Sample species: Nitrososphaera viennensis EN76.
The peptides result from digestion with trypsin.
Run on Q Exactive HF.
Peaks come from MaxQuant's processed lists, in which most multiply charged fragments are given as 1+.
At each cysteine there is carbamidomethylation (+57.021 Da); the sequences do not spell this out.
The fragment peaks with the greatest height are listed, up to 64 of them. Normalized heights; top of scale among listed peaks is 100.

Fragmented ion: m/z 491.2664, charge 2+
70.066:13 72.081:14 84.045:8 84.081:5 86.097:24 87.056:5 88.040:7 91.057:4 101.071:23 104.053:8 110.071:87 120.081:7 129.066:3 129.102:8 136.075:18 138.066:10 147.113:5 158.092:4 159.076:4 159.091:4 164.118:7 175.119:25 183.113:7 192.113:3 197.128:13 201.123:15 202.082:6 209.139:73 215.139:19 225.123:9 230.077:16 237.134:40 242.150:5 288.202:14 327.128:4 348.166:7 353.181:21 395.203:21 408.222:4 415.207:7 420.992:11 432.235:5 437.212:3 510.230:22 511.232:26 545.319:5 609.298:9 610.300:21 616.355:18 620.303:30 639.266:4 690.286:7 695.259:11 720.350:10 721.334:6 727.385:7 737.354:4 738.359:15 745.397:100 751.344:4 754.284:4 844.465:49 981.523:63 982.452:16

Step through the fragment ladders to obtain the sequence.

Precursor neutral mass is 980.518 Da (m/z 491.2664, charge state 2+).

y ladder as read from the C-terminus, with water plus a proton (19.018) as the base:
y1 175.119: +156.101 = R
y3 432.235: +257.116 = maybe A + W, or E + Q; order not shown
y4 545.319: +113.084 = L/I
y5 616.355: +71.036 = A
y6 745.397: +129.042 = E
y7 844.465: +99.068 = V
Remaining mass between the last y ion and MH+: 137.06 = H

b series (read from the N-terminus; start 1.007, a proton):
b2 237.134: +236.127 = maybe H + V; order not shown
b4 437.212: +200.078 = maybe A + E; order not shown

Combined: HVEAL[257.116 Da]R. These steps give only the mass of each gap. Any L could be I.

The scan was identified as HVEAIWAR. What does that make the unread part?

The gap of 257.116 is WA, calculated 257.116.
Total: 980.519 Da calculated, 980.518 Da from the precursor.

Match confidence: near certain, 99%
Identified fragments: 72.081: immonium V | 84.045: immonium E-18 | 86.097: immonium L/I | 110.071: immonium H | 158.092: y1-17 | 159.091: immonium W | 175.119: y1 | 209.139: a2 | 237.134: b2 | 348.166: b3-18 | 395.203: b7-18(2+) | 415.207: y3-17 | 432.235: y3 | 437.212: b4 | 545.319: y4 | 616.355: y5 | 727.385: y6-18 | 745.397: y6 | 844.465: y7 | 981.523: precursor